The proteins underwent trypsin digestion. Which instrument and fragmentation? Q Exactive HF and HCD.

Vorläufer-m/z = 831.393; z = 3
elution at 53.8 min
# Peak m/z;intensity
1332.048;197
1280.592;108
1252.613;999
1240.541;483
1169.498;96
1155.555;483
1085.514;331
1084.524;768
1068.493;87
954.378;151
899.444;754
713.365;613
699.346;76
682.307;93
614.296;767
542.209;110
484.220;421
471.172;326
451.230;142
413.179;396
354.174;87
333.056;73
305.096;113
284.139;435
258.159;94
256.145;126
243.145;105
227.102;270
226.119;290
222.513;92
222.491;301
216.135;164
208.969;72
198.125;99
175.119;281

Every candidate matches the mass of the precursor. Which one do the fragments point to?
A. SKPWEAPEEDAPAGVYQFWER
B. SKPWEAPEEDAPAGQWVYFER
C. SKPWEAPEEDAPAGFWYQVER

B fits best. Matched b and y fragment ions: 8 for A, 13 for B and 8 for C.

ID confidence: firm
Marked peaks: 175.119 is y1 | 198.125 is b2-H2O | 216.135 is b2 | 226.119 is y3^2+ | 227.102 is int(PE) | 256.145 is int(PW-CO) | 284.139 is int(PW) | 451.230 is y3 | 471.172 is int(PEED) | 484.220 is int(PWEA) | 542.209 is int(PEEDA) | 614.296 is y4 | 699.346 is b6 | 713.365 is y5 | 899.444 is y6 | 1084.524 is y8 | 1155.555 is y9 | 1169.498 is b10 | 1240.541 is b11 | 1252.613 is y10